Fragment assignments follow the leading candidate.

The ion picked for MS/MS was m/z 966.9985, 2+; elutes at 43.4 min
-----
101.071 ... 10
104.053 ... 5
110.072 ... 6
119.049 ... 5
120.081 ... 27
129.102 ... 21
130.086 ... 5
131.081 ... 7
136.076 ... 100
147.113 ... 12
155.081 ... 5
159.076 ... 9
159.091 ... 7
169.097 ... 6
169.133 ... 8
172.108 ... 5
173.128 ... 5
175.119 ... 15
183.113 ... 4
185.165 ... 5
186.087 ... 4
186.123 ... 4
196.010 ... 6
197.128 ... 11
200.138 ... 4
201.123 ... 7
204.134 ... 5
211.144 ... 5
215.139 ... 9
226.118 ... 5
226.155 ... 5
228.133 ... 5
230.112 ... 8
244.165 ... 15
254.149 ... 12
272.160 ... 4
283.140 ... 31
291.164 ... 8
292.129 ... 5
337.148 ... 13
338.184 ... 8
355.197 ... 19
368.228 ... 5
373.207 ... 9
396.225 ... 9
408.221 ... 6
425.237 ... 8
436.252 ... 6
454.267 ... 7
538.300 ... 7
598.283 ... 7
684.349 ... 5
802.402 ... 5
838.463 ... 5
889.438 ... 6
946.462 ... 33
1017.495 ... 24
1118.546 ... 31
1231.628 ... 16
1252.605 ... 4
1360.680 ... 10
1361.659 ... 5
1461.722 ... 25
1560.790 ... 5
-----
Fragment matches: a2 = 131.081, Y immonium = 136.076, b2 = 159.076, TV-CO internal = 173.128, y1 = 175.119, TV-H2O internal = 183.113, TL-H2O internal = 197.128, TV internal = 201.123, TL internal = 215.139, TAG internal = 230.112, a3 = 244.165, b3-H2O = 254.149, b3 = 272.160, y2 = 338.184, b4-H2O = 355.197, b4 = 373.207, b5-H2O = 454.267, y4 = 538.300, b7-H2O = 684.349, y6 = 802.402, y7 = 889.438, y8 = 946.462, y9 = 1017.495, y10 = 1118.546, y11 = 1231.628, y12 = 1360.680, y13 = 1461.722, y14 = 1560.790
Interpretation: GTLTVTELTAGSTYSIYR (99%)
Modified residues: none; Formula: C85H137N21O30; Calculated mass: 1931.9840 Da; Error: -0.8 ppm; Matched intensity: 60%; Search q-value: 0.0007; Measured neutral mass: 1931.982 Da; Order not shown by the fragments: G1-T2, T13-Y14, S15-I16

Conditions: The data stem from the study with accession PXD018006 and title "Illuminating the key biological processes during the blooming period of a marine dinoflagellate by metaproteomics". The sample originates from Prorocentrum donghaiense. Digestion was done with trypsin. Run on Q Exactive HF, fragmented with HCD.